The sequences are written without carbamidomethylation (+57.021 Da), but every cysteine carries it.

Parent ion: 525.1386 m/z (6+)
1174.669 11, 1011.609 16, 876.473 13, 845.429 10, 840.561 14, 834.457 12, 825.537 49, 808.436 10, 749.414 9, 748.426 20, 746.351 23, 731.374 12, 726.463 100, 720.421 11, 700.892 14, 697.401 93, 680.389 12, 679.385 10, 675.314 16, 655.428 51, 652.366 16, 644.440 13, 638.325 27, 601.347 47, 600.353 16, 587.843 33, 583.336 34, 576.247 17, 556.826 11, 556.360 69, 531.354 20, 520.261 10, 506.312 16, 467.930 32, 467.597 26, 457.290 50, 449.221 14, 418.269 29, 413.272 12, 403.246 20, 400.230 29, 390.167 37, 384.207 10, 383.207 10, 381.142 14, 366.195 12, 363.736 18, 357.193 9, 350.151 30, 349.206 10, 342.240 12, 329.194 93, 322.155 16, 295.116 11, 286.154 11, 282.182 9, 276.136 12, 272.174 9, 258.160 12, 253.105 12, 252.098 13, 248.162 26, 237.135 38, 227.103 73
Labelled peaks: y2 +TK = 248.162; y4 +GI = 418.269; y5 +L = 531.354; y6 +L = 644.440; y8 +PV = 840.561; b2 +HV = 237.135; b3 +F = 384.207; b3-H2O = 366.195
Likeliest peptide: HVFEKENERVLESGGKPALGKPVLLGITK (prob. 90%)
Modified residues: none
Molecular formula: C142H237N39O41
Calculated mass: 3144.7659 Da
Precursor error: +7.0 ppm
Share of listed intensity explained: 10%
Protein: DNA-directed RNA polymerase subunit beta' (rpoC, A0A0K2G9J9)
Protein positions: 1272-1300
Taxon: Nitrospira moscoviensis
Observed mass: 3144.788 Da
Order not fixed by the main ion series: H1-V2, E4-K21, P22-V23, G26-I27, T28-K29
Further peaks fit a co-eluting peptide: GNPEYWVAVVKPGR [z=3] - y3 = 329.194; y4 = 457.290; y5 = 556.360; y6 = 655.428; y7 = 726.463; y8 = 825.537

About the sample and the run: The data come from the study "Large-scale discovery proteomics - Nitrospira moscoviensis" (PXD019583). Origin (species): Nitrospira moscoviensis. Sample conditions: strain: M-1; genome: NZ_CP011801.1; material: cells; medium: NOB mineral salts medium with nitrite; setting: membrane bioreactor, steady state; extract: membrane protein fraction (DDM solubilised). The digest was prepared with trypsin. The experiment used Q Exactive as its mass spectrometer.